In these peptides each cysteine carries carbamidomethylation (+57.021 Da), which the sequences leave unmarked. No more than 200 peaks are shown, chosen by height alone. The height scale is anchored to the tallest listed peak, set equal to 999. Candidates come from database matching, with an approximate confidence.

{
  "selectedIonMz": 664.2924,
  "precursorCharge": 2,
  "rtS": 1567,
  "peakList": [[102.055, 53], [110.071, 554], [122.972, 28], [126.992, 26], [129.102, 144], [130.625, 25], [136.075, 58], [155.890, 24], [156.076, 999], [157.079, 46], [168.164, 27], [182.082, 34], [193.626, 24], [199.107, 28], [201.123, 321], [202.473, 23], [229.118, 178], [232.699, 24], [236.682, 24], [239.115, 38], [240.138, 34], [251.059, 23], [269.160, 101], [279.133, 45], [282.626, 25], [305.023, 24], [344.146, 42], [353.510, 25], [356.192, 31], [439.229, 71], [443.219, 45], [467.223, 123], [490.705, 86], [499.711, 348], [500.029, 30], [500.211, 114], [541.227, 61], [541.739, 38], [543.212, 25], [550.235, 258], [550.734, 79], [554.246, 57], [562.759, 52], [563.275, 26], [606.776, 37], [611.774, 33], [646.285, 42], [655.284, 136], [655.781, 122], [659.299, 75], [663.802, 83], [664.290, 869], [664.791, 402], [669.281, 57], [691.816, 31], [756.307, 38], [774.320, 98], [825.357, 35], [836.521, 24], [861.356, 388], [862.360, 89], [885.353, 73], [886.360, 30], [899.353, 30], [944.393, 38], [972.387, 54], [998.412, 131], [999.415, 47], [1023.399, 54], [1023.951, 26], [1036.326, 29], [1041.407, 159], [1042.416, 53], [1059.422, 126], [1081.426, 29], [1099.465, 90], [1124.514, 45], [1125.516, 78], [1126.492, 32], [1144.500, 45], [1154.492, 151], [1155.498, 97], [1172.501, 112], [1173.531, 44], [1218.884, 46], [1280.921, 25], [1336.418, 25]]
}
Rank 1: DLTHSDSESSLH
Est. probability: 0.99
Next best: n/a
Modifications: none
Theoretical neutral mass: 1326.5688 Da
Backbone bonds with an ion: 11 of 11
From protein: Stromal interaction molecule 1 (STIM1, Q13586)
Residues: 515-526
Order taken from the database: none
Fragment annotation:
102.055: Imm-E
110.071: Imm-H
156.076: y1
157.079: y1 isotope
201.123: a2
229.118: b2
239.115: internal-TH
269.160: y2
356.192: y3
439.229: a4
443.219: y4
467.223: b4
490.705: y9-H2O++
499.711: y9++
500.211: y9++ isotope
541.227: y10-H2O++
550.235: y10++
550.734: y10++ isotope
606.776: y11++
655.284: prec-H2O++
655.781: prec-H2O++ isotope
659.299: y6
664.290: prec++
664.791: prec++ isotope
669.281: b6
756.307: b7
774.320: y7
861.356: y8
862.360: y8 isotope
885.353: b8
886.360: b8 isotope
944.393: a9
972.387: b9
998.412: y9
999.415: y9 isotope
1041.407: b10-H2O
1042.416: b10-H2O isotope
1059.422: b10
1099.465: y10
1144.500: a11
1154.492: b11-H2O
1155.498: b11-H2O isotope
1172.501: b11

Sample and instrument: Biological source: Homo sapiens. Tandem mass spectra were obtained by HCD.